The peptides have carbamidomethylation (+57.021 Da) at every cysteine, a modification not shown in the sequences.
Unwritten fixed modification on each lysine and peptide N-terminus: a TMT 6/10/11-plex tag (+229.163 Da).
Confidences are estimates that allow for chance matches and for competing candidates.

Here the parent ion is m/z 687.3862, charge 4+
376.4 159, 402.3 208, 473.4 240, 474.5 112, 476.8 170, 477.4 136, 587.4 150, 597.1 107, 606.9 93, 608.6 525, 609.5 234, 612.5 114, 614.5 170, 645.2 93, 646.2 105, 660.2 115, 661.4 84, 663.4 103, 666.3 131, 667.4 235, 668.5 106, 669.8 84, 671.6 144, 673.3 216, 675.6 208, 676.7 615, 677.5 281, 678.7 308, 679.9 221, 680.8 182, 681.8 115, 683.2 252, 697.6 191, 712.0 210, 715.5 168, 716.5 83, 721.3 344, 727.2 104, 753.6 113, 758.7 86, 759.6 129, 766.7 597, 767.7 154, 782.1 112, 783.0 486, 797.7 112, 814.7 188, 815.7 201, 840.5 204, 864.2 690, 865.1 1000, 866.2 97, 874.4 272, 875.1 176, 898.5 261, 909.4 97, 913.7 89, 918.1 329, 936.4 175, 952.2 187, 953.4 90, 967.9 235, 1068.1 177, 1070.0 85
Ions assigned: -
Matches: unassigned

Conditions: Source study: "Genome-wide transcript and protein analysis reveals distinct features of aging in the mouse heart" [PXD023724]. Sample source (organism): Mus musculus. The sample: strain: Diversity Outbred; material: heart; mixed in run: 10 mice of ages 6, 12 and 18 months, both sexes. Protein cleavage by trypsin. Fragmentation: CID; instrument: Orbitrap Fusion. Expect fragment mass errors of up to 0.5 m/z.